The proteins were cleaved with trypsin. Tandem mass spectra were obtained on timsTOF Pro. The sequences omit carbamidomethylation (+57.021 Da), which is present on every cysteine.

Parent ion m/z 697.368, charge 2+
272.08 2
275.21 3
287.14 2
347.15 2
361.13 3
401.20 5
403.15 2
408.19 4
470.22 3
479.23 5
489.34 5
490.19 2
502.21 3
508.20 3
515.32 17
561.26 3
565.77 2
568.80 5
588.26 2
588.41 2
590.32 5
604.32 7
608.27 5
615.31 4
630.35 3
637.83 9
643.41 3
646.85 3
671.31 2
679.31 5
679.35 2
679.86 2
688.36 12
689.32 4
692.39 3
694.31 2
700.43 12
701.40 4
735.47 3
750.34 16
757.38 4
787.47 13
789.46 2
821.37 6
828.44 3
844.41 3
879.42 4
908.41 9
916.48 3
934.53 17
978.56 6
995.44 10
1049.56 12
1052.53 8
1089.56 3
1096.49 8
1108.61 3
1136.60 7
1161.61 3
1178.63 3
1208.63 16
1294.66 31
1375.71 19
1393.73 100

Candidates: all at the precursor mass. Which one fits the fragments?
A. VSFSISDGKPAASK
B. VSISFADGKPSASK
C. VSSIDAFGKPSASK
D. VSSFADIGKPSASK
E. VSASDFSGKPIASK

Answer: E

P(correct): 99%
Peak assignments: y5 = 515.32 | y6 = 643.41 | y7 = 700.43 | y8 = 787.47 | y9 = 934.53 | y10 = 1049.56 | y11 = 1136.60 | y11++ = 568.80 | y12++ = 604.32 | y13 = 1294.66 | b7 = 694.31 | b9 = 879.42 | b11 = 1089.56 | b13-H2O++ = 615.31 | prec-H2O++ = 688.36 | prec = 1393.73 | int SASD = 361.13
Looks chimeric with: DAITSSAAAEAM[Oxidation]NK, charge 2, m/z 698.32; its peaks: b4 = 401.20 | y3 = 408.19 | y4 = 479.23 | y7 = 750.34 | y9 = 908.41 | y10 = 995.44 | y11 = 1096.49